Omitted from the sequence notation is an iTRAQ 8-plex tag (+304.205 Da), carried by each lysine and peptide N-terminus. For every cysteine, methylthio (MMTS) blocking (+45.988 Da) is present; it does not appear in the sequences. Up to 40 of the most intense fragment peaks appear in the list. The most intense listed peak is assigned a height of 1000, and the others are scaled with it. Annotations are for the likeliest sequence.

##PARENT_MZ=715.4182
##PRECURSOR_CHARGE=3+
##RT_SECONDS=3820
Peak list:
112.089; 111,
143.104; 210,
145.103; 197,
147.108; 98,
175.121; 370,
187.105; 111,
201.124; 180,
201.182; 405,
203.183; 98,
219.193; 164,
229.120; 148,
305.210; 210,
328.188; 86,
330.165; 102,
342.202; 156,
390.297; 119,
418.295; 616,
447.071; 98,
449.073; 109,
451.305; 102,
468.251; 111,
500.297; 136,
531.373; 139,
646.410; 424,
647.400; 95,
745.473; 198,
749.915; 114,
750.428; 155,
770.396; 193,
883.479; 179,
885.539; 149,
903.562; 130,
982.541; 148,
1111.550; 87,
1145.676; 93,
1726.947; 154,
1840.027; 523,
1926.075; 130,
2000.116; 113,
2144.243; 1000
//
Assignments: 2144.24 [p] | 418.30 [b1] | 646.41 [b3] | 175.12 [y1] | 745.47 [b4] | 770.40 [y6-NH3] | 201.12 [internal SL] | 883.48 [y7-NH3] | 342.20 [internal LEV] | 1726.95 [y15] | 885.54 [b6-H2O] | 982.54 [y8-NH3] | 229.12 [internal LD] | 531.37 [b2] | 500.30 [y8++] | 903.56 [b6] | 390.30 [a1] | 749.92 [y13++] | 330.17 [internal SLE] | 1145.68 [b8] | 328.19 [y5-H2O++]
ID: ILDVASLEVLNEVNRR (fairly confident, 90%)
Theoretical neutral mass: 2143.2268 Da | Protein: Stalled ribosome sensor GCN1 (GCN1, Q92616) | Location: 2635-2650 | Precursor neutral mass: 2143.233 Da | Order taken from the database: A5-S6, L7-E8, V9-R15

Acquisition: Source species: Homo sapiens. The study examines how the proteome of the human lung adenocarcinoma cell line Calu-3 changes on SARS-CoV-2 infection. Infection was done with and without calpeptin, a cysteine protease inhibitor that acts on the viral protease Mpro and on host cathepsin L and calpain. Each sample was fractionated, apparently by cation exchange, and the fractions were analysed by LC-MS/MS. Sample conditions: strain: Calu-3; material: cells. Protease used: trypsin. Source instrument: TripleTOF 5600.